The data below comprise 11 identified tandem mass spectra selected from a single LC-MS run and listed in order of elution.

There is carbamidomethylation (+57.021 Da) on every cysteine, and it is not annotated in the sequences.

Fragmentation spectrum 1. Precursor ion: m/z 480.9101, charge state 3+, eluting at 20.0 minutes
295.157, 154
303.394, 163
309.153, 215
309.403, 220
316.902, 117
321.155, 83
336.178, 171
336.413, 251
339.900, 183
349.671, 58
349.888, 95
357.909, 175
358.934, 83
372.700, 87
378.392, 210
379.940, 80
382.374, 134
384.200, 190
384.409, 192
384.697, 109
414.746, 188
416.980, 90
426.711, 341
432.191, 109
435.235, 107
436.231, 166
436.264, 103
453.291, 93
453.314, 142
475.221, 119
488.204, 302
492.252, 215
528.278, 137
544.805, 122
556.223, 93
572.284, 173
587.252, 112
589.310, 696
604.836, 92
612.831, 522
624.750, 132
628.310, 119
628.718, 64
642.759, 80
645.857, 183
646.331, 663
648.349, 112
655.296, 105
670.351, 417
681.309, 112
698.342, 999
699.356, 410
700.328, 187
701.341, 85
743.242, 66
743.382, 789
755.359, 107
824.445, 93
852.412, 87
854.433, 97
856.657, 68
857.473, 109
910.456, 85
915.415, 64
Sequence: GCNRPLPGPGPYR
Confidence: confident
Intensity explained: 41%; Measured neutral mass: 1439.708 Da; Order not fixed by the main ion series: G1-R4, P5-L6, P11-R13
Interpreted peaks: 295.157 is y5 2+ | 309.153 is int(PGPG) | 321.155 is y2-NH3 | 349.671 is b6 2+ | 426.711 is b8 2+ | 435.235 is y3 | 488.204 is b4 | 492.252 is y4 | 572.284 is y5-NH3 | 589.310 is y5 | 646.331 is y6 | 681.309 is b6-NH3 | 698.342 is b6 | 743.382 is y7 | 852.412 is b8

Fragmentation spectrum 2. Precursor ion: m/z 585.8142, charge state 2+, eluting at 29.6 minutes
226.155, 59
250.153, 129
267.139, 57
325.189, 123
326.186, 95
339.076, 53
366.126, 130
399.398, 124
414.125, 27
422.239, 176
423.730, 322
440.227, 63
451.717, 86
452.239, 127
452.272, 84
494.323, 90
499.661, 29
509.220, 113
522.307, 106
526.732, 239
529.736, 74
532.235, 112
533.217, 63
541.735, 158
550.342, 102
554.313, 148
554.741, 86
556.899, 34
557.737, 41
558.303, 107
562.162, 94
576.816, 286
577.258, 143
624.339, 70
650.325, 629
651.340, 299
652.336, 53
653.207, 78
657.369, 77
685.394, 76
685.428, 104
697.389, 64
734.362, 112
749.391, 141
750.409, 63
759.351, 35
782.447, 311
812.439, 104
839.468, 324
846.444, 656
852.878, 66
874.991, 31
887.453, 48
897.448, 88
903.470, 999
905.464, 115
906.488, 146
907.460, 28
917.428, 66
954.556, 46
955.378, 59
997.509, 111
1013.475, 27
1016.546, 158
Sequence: GPIGPVGSAM(+15.99)LR
Confidence: probable
Intensity explained: 50%; Measured neutral mass: 1169.614 Da; Order not fixed by the main ion series: G1-P2, G7-R12
Interpreted peaks: 250.153 is b3-H2O | 325.189 is b4 | 422.239 is b5 | 423.730 is y8 2+ | 452.239 is y9 2+ | 576.816 is parent-H2O 2+ | 650.325 is y6 | 685.394 is y7-CH4SO | 749.391 is y7 | 782.447 is y8-CH4SO | 839.468 is y9-CH4SO | 846.444 is y8 | 903.470 is y9 | 1016.546 is y10

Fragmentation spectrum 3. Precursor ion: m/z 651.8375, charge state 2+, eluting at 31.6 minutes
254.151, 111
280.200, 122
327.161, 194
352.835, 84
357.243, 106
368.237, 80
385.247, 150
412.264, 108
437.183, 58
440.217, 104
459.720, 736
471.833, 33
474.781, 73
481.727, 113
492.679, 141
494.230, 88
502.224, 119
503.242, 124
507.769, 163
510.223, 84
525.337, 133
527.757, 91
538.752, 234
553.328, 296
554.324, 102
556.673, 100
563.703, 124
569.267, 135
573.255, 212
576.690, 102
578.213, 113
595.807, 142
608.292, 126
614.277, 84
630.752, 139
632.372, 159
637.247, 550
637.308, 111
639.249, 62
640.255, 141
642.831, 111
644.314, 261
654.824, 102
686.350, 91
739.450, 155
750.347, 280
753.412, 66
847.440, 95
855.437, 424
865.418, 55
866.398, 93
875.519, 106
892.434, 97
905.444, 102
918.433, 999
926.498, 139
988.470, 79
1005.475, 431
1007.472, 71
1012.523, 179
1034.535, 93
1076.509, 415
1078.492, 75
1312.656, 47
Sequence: LLASPALAEM(+15.99)DR
Confidence: probable
Intensity explained: 42%; Measured neutral mass: 1301.660 Da; Order not fixed by the main ion series: P5-A6, L7-E9, M10-R12
Interpreted peaks: 280.200 is b3-H2O | 385.247 is b4 | 437.183 is y3 | 459.720 is y8 2+ | 494.230 is y9-H2O 2+ | 502.224 is y4-CH4SO | 503.242 is y9 2+ | 525.337 is a6 | 538.752 is y10 2+ | 553.328 is b6 | 642.831 is parent-H2O 2+ | 686.350 is y6-CH4SO | 750.347 is y6 | 918.433 is y8 | 1005.475 is y9 | 1076.509 is y10

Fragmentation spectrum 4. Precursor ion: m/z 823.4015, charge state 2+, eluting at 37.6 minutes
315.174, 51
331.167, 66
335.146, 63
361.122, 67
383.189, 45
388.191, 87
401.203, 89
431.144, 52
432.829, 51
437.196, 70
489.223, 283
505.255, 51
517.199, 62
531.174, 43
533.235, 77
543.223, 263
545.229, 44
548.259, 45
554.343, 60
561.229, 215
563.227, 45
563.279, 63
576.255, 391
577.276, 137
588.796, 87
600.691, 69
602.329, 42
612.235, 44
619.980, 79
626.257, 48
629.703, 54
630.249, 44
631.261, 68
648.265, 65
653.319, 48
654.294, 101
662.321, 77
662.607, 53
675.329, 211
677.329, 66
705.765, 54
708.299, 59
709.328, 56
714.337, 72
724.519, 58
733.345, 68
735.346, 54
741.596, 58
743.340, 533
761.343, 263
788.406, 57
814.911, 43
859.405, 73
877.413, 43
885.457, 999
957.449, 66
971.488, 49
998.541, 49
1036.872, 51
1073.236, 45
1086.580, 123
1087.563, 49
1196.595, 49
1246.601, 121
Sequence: TVEACSLPIVSGPCR
Confidence: confident
Intensity explained: 57%; Measured neutral mass: 1644.788 Da; Order not fixed by the main ion series: T1-A4, G12-P13, C14-R15
Interpreted peaks: 335.146 is y2 | 383.189 is b4-H2O | 401.203 is b4 | 489.223 is y4 | 533.235 is a5 | 543.223 is b5-H2O | 561.229 is b5 | 576.255 is y5 | 630.249 is b6-H2O | 648.265 is b6 | 675.329 is y6 | 714.337 is y13-H2O 2+ | 743.340 is b7-H2O | 761.343 is b7 | 788.406 is y7 | 885.457 is y8 | 971.488 is b9 | 998.541 is y9 | 1196.595 is b12-H2O

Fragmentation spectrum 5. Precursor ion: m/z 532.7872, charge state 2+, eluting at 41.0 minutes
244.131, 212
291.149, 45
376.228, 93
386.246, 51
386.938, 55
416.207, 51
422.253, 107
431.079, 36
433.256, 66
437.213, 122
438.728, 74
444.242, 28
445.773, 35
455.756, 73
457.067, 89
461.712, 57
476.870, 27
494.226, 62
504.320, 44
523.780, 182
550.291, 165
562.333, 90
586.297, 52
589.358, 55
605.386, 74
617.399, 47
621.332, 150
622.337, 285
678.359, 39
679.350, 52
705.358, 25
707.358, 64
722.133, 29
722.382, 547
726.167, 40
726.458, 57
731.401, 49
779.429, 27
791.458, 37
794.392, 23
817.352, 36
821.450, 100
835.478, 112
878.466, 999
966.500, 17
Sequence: SVGVTALFDR
Confidence: confident
Intensity explained: 54%; Measured neutral mass: 1063.560 Da; Order not fixed by the main ion series: S1-V2, F8-R10
Interpreted peaks: 244.131 is b3 | 437.213 is y3 | 444.242 is b5 | 523.780 is parent-H2O 2+ | 550.291 is y4 | 621.332 is y5 | 705.358 is y6-NH3 | 722.382 is y6 | 821.450 is y7 | 878.466 is y8

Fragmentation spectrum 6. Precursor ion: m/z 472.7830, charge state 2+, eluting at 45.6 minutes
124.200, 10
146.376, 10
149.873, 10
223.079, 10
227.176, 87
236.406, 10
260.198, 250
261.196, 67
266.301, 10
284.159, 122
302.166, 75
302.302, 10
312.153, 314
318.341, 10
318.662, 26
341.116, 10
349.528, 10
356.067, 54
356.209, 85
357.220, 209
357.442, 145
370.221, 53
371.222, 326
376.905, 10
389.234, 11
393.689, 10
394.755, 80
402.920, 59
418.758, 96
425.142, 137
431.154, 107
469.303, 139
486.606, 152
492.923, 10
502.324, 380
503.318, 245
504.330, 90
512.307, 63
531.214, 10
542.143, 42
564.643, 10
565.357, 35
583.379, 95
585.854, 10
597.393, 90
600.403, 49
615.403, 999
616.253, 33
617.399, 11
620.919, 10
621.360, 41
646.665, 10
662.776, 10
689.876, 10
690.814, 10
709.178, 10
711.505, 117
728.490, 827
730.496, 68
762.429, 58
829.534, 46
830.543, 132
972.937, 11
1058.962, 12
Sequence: DTLLLELK
Confidence: probable
Intensity explained: 57%; Measured neutral mass: 943.551 Da; Order not fixed by the main ion series: L7-K8
Interpreted peaks: 227.176 is int(LL) | 260.198 is y2 | 302.166 is a3 | 312.153 is b3-H2O | 371.222 is y3-H2O | 389.234 is y3 | 469.303 is int(LLLE) | 502.324 is y4 | 597.393 is y5-H2O | 615.403 is y5 | 728.490 is y6 | 829.534 is y7

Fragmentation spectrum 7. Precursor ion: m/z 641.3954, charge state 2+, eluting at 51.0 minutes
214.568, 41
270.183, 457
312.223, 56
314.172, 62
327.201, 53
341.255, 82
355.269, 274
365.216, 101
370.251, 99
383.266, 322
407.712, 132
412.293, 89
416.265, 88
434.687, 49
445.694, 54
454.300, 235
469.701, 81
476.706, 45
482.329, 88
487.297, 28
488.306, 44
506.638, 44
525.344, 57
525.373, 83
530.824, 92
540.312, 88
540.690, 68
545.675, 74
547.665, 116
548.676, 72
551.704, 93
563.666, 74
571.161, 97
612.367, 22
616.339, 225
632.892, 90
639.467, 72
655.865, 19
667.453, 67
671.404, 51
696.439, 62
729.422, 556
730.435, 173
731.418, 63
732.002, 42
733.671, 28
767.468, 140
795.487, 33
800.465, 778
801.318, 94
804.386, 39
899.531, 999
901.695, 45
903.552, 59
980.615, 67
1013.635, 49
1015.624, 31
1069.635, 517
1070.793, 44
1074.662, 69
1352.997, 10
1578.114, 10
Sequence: LVGIVALEAIQR
Confidence: confident
Intensity explained: 59%; Measured neutral mass: 1280.776 Da; Order not fixed by the main ion series: L1-V2, I10-R12
Interpreted peaks: 270.183 is b3 | 314.172 is int(ALE) | 355.269 is a4 | 365.216 is y6 2+ | 383.266 is b4 | 416.265 is y3 | 482.329 is b5 | 487.297 is y4 | 616.339 is y5 | 632.892 is parent-NH3 2+ | 729.422 is y6 | 795.487 is b8 | 800.465 is y7 | 899.531 is y8 | 1069.635 is y10

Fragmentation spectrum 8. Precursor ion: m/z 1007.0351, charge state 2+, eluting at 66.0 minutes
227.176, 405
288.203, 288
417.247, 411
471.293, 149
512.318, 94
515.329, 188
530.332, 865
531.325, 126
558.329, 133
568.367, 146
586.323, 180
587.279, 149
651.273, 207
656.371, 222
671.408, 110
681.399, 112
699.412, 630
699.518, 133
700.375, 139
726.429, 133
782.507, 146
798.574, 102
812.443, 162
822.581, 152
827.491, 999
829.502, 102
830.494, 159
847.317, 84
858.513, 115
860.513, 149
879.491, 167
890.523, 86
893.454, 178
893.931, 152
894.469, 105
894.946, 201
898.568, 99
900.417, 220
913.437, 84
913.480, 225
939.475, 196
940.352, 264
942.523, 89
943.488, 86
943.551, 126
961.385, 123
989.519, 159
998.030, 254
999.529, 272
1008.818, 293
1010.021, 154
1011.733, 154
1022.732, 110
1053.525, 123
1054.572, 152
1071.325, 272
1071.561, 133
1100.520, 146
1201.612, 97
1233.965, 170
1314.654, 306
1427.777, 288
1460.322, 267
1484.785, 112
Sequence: ILLMDLNEEDPTVLELR
Confidence: confident
Intensity explained: 41%; Measured neutral mass: 2012.056 Da; Order not fixed by the main ion series: L3-M4, N7-E8, P11-V13, L16-R17
Interpreted peaks: 227.176 is b2 | 288.203 is y2 | 417.247 is y3 | 471.293 is b4 | 512.318 is y4-H2O | 530.332 is y4 | 558.329 is a5 | 586.323 is b5 | 681.399 is b6-H2O | 699.412 is b6 | 827.491 is y7 | 893.931 is y15 2+ | 942.523 is y8 | 998.030 is parent-H2O 2+ | 1053.525 is b9-H2O | 1071.561 is y9 | 1314.654 is y11

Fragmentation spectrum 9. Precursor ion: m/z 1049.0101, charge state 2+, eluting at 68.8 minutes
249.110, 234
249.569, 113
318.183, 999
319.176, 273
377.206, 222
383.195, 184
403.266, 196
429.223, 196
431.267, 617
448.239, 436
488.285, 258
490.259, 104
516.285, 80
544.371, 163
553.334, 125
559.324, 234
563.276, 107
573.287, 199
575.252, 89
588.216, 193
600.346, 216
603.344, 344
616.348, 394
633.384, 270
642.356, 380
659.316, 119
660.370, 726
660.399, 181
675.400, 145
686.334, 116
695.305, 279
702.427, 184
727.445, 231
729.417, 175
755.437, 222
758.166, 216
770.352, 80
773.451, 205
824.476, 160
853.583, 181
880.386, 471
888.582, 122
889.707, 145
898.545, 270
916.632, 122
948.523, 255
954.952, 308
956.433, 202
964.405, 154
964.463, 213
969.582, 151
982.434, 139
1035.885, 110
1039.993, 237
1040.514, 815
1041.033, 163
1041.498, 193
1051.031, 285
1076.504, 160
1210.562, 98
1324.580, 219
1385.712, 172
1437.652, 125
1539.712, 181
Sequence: AVFIQTLDDLTWMDAETK
Confidence: confident
Intensity explained: 47%; Measured neutral mass: 2096.006 Da; Order not fixed by the main ion series: A1-F3, D8-T11, W12-M13, E16-K18
Interpreted peaks: 318.183 is b3 | 377.206 is y3 | 431.267 is b4 | 448.239 is y4 | 488.285 is int(VFIQ) | 559.324 is b5 | 563.276 is y5 | 642.356 is b6-H2O | 660.370 is b6 | 755.437 is b7-H2O | 773.451 is b7 | 880.386 is y7 | 954.952 is y16-H2O 2+ | 964.405 is y8-NH3 | 1039.993 is parent-H2O 2+ | 1040.514 is parent-NH3 2+ | 1076.504 is y9-H2O | 1324.580 is y11 | 1385.712 is b12-H2O | 1437.652 is y12

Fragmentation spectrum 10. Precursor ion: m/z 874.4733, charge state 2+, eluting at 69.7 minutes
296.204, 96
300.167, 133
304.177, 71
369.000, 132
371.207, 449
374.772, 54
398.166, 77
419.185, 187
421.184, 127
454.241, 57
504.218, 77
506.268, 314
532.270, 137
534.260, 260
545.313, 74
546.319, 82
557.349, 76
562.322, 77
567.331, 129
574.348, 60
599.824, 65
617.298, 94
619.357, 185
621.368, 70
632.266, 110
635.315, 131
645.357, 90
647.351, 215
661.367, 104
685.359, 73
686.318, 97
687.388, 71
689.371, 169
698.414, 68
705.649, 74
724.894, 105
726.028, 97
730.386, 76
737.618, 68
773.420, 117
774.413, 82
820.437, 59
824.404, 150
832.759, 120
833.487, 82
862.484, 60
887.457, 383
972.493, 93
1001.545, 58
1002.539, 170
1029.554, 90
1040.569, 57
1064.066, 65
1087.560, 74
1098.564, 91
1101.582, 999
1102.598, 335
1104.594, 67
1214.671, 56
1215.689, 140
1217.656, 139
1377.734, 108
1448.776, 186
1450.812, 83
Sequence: LWAYLTINQLLDER
Confidence: confident
Intensity explained: 44%; Measured neutral mass: 1746.932 Da; Order not fixed by the main ion series: L1-W2, T6-I7, D12-R14
Interpreted peaks: 300.167 is b2 | 371.207 is b3 | 419.185 is y3 | 421.184 is int(WAY) | 532.270 is y4 | 619.357 is a5 | 645.357 is y5 | 647.351 is b5 | 689.371 is y11 2+ | 724.894 is y12 2+ | 730.386 is b6-H2O | 773.420 is y6 | 887.457 is y7 | 1101.582 is y9 | 1214.671 is y10 | 1377.734 is y11 | 1448.776 is y12

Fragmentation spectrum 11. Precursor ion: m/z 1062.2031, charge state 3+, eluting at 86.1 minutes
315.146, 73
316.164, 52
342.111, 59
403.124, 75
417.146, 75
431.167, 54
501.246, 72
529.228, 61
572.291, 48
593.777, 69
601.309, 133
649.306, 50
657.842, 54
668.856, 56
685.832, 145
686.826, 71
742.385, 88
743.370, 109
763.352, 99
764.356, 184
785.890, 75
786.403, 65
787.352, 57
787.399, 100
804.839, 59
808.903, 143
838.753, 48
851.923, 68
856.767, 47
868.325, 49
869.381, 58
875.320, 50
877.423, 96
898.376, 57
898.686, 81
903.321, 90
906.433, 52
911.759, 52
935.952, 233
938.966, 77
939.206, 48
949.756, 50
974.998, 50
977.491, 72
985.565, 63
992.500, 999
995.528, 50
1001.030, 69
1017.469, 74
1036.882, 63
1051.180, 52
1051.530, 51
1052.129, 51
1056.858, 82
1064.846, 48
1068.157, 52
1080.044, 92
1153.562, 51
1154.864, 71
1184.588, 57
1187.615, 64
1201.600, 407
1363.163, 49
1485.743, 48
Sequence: DSLSSHNQFGILALSWNIPELVNMGQWK
Confidence: probable
Intensity explained: 47%; Measured neutral mass: 3183.587 Da; Order not fixed by the main ion series: D1-Q8, F9-I11, L12-A13, W16-N17, P19-V22, M24-K28
Interpreted peaks: 315.146 is int(QW) | 316.164 is y2-NH3 | 431.167 is int(NMGQ) | 501.246 is y4-NH3 | 593.777 is b11 2+ | 601.309 is y10 2+ | 649.306 is y5 | 657.842 is y11 2+ | 685.832 is b13 2+ | 742.385 is b14 2+ | 763.352 is y6 | 785.890 is b15 2+ | 869.381 is b8 | 935.952 is b17 2+ | 992.500 is b18 2+ | 1153.562 is b21-NH3 2+ | 1184.588 is y10-NH3 | 1201.600 is y10

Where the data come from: Enzymatic digestion was performed using trypsin. Instrument: maXis.